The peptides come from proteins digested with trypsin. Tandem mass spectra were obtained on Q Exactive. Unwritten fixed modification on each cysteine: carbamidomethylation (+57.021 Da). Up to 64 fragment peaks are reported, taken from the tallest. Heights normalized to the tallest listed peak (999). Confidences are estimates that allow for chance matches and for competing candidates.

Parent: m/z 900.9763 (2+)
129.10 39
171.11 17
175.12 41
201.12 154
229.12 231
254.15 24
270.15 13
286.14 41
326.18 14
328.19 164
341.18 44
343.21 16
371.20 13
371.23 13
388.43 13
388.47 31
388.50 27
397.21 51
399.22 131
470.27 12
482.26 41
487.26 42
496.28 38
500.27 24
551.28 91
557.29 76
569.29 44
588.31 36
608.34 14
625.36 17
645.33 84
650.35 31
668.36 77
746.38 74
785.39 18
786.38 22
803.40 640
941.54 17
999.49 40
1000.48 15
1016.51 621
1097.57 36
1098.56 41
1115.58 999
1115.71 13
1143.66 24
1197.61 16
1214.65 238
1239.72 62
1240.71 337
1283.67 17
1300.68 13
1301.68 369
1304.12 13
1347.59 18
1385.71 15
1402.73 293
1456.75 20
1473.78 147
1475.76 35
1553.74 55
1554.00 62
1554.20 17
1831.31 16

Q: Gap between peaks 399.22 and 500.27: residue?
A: Measured gap 101.05 versus residue mass 101.05: a match to threonine (T).

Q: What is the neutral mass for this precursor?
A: 1799.938 Da, which is the difference m/z − 1.00728 multiplied by 2.

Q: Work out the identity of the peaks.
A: 175.12 y1 +R, 343.21 y3 +PA, 487.26 y5 +SG, 588.31 y6 +T, 645.33 y7 +G, 746.38 y8 +T, 803.40 y9 +G, 1016.51 y11 +NV, 1115.58 y12 +V, 1214.65 y13 +V, 1301.68 y14 +S, 1402.73 y15 +T, 1473.78 y16 +A, 229.12 b2 +DI, 328.19 b3 +V, 399.22 b4 +A, 500.27 b5 +T, 326.18 y3-NH3, 785.39 y9-H2O, 786.38 y9-NH3, 999.49 y11-NH3, 1097.57 y12-H2O, 1098.56 y12-NH3, 1283.67 y14-H2O, 1385.71 y15-NH3, 482.26 b5-H2O, 569.29 b6-H2O, 668.36 b7-H2O, 201.12 a2, 371.23 a4, 171.11 internal VA

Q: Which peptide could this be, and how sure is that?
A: DIVATSVVNVGTGTSGPAR
Posterior probability: 0.99

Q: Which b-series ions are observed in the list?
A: b2, b3, b4 and b5.

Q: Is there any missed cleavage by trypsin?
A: No, none.

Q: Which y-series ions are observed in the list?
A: y1, y3, y5, y6, y7, y8, y9, y11, y12, y13, y14, y15 and y16.

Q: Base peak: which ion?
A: It is y12 at m/z 1115.58: the last 12 residues (VNVGTGTSGPAR), charge 1+.